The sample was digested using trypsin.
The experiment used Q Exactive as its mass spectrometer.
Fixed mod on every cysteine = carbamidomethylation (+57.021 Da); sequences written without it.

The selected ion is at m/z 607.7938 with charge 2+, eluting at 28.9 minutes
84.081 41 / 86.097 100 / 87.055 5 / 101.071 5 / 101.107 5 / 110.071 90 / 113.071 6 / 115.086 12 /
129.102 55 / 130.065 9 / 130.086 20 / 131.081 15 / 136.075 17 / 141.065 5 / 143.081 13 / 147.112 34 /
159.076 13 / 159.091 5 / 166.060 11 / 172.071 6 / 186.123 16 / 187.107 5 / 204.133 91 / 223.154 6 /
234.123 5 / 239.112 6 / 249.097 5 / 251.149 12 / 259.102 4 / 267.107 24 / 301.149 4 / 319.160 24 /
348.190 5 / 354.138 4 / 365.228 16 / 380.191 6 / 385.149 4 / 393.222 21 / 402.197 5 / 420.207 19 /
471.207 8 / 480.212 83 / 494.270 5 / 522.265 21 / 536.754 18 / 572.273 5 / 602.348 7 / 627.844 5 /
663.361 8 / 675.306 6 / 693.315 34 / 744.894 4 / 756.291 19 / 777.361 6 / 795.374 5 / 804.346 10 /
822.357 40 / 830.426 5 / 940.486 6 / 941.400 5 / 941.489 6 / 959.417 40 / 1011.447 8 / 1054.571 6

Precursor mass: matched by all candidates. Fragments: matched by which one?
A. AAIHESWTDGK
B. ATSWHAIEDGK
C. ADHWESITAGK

It is A, AAIHESWTDGK. Matched b and y ions by option: 15 for A, 5 for B and 4 for C.

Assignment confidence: 99%
What each peak is: y1 = 147.112, y2 = 204.133, y3 = 319.160, y4 = 420.207, y6 = 693.315, y7 = 822.357, y8 = 959.417, y8(2+) = 480.212, y9(2+) = 536.754, y10(2+) = 572.273, b2 = 143.081, b4 = 393.222, b5 = 522.265, b7 = 795.374, b9 = 1011.447, y1-H2O = 129.102, y1-NH3 = 130.086, y2-H2O = 186.123, y2-NH3 = 187.107, y3-H2O = 301.149, y4-H2O = 402.197, y6-H2O = 675.306, y7-H2O = 804.346, y8-H2O = 941.400, y8-H2O(2+) = 471.207, b7-H2O = 777.361, a2 = 115.086, a4 = 365.228, a5 = 494.270, int(IH-CO) = 223.154, int(HE-CO) = 239.112, int(HE-H2O) = 249.097, int(IH) = 251.149, int(HE) = 267.107, int(HES) = 354.138, int(IHE) = 380.191, imm(K-NH3) = 84.081, imm(L/I) = 86.097, imm(K) = 101.107, imm(H) = 110.071, imm(W) = 159.091